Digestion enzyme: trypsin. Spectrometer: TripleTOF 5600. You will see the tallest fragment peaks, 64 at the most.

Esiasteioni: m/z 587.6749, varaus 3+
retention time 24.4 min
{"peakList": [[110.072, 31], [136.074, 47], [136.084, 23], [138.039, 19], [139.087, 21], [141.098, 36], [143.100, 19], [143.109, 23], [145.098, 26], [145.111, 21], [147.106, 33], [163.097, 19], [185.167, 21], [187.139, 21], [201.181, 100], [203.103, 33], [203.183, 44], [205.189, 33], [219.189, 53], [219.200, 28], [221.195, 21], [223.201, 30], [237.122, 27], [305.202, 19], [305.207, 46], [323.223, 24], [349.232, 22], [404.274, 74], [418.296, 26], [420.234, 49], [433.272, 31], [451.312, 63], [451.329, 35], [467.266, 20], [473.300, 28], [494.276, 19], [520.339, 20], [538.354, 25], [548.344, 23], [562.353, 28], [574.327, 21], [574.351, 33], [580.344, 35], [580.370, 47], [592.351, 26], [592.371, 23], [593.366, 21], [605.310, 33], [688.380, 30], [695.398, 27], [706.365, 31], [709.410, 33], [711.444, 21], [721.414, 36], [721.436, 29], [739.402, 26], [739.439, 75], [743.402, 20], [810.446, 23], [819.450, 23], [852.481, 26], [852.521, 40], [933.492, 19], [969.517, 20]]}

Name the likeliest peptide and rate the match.
(+304.21)-VSTFIVTEEK(+304.21)
Confidence in the match: 0.99

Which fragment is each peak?
b4 = 739.439, b1 = 404.274, y1 = 451.312, y2 = 580.370, b5 = 852.521, b4-H2O = 721.414, b3-H2O = 574.351, y3 = 709.410, y2-H2O = 562.353, b2-H2O = 473.300, b3 = 592.351, y4 = 810.446